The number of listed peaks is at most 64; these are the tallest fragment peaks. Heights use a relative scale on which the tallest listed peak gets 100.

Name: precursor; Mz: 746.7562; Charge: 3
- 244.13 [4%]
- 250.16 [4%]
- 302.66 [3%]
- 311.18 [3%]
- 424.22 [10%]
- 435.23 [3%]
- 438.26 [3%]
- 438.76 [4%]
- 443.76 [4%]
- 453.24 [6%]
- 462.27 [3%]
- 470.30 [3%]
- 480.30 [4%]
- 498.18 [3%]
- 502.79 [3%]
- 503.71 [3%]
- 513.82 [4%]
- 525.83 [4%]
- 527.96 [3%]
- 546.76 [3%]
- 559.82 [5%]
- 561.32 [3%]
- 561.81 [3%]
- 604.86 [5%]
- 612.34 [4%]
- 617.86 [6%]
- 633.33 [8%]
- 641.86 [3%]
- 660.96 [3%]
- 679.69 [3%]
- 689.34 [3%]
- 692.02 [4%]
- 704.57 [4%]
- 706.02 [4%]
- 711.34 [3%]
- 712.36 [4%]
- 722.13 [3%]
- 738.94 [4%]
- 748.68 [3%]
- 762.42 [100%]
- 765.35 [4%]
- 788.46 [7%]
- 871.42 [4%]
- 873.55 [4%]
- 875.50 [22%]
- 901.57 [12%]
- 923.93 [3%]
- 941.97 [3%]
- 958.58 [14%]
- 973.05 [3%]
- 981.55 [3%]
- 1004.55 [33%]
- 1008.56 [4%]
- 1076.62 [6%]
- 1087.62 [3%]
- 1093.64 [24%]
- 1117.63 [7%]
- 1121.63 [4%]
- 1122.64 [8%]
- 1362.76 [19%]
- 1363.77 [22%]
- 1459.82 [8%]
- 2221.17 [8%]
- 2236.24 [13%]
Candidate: LYK[Carbamidomethyl]VGLGLGYLELPQINYK (low, 60%); else [Carbamidomethyl]-LYKVGLGLGYLELPQINYK (very low, 25%)
Peak assignments, taking the likeliest candidate:
- 244.13 [4%] unassigned
- 250.16 [4%] unassigned
- 302.66 [3%] unassigned
- 311.18 [3%] unassigned
- 424.22 [10%] y3
- 435.23 [3%] unassigned
- 438.26 [3%] y7²⁺
- 438.76 [4%] unassigned
- 443.76 [4%] unassigned
- 453.24 [6%] internal-PQIN
- 462.27 [3%] b3
- 470.30 [3%] unassigned
- 480.30 [4%] unassigned
- 498.18 [3%] unassigned
- 502.79 [3%] unassigned
- 503.71 [3%] unassigned
- 513.82 [4%] unassigned
- 525.83 [4%] unassigned
- 527.96 [3%] unassigned
- 546.76 [3%] unassigned
- 559.82 [5%] unassigned
- 561.32 [3%] b10²⁺
- 561.81 [3%] unassigned
- 604.86 [5%] unassigned
- 612.34 [4%] unassigned
- 617.86 [6%] b11²⁺
- 633.33 [8%] unassigned
- 641.86 [3%] unassigned
- 660.96 [3%] unassigned
- 679.69 [3%] unassigned
- 689.34 [3%] unassigned
- 692.02 [4%] unassigned
- 704.57 [4%] unassigned
- 706.02 [4%] unassigned
- 711.34 [3%] unassigned
- 712.36 [4%] unassigned
- 722.13 [3%] unassigned
- 738.94 [4%] b13²⁺
- 748.68 [3%] unassigned
- 762.42 [100%] y6
- 765.35 [4%] unassigned
- 788.46 [7%] b7
- 871.42 [4%] unassigned
- 873.55 [4%] a8
- 875.50 [22%] y7
- 901.57 [12%] b8
- 923.93 [3%] unassigned
- 941.97 [3%] unassigned
- 958.58 [14%] b9
- 973.05 [3%] y17-NH3²⁺
- 981.55 [3%] y17²⁺
- 1004.55 [33%] y8
- 1008.56 [4%] unassigned
- 1076.62 [6%] unassigned
- 1087.62 [3%] unassigned
- 1093.64 [24%] a10
- 1117.63 [7%] y9
- 1121.63 [4%] b10
- 1122.64 [8%] unassigned
- 1362.76 [19%] unassigned
- 1363.77 [22%] b12
- 1459.82 [8%] b13-NH3
- 2221.17 [8%] unassigned
- 2236.24 [13%] unassigned

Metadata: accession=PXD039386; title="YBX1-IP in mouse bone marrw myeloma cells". This sample is of Mus musculus origin. Peptides were generated by digestion with trypsin. Run on Q Exactive HF, fragmented with CID.